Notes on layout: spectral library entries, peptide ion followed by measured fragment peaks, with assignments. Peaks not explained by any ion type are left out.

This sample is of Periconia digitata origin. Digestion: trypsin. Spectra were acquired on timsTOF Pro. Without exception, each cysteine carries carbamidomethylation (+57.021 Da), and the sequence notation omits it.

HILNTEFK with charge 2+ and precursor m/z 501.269
751.40	100 <y6>
1001.53	94 <prec>
708.36	54 <b6>
690.36	35 <b6-H2O>
864.48	34 <y7>
638.32	21 <y5>
524.27	17 <y4>
579.33	11 <b5>
345.68	8 <b6-H2O²⁺>
827.44	6 <a7>
855.45	6 <b7>
423.22	5 <y3>
345.14	4 <int NTE>
364.24	3 <b3>
734.36	1 <y6-NH3>
Estimated confidence: firm, 99%

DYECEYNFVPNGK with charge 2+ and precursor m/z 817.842
415.23	100 <y4>
1121.38	41 <b8>
1220.45	38 <b9>
514.30	20 <y5>
938.47	19 <y8>
974.31	15 <b7>
775.40	15 <y7>
1067.51	13 <y9>
1227.54	12 <y10>
697.21	9 <b5>
860.28	8 <b6>
1203.42	8 <b9-NH3>
408.14	7 <b3>
251.10	7 <a2>
661.36	6 <y6>
1209.53	4 <y10-H2O>
758.38	3 <y7-NH3>
Estimated confidence: firm, 99%

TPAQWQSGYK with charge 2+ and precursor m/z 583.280
1165.55	100 <prec>
1064.52	51 <y9>
768.36	21 <y6>
967.46	15 <y8>
896.42	14 <y7>
879.39	5 <y7-NH3>
454.22	3 <y4>
565.26	2 <y5-NH3>
524.24	2 <y9-NH3²⁺>
878.41	2 <y7-H2O>
856.40	1 <b8>
367.20	1 <y3>
838.38	1 <b8-H2O>
Estimated confidence: firm, 99%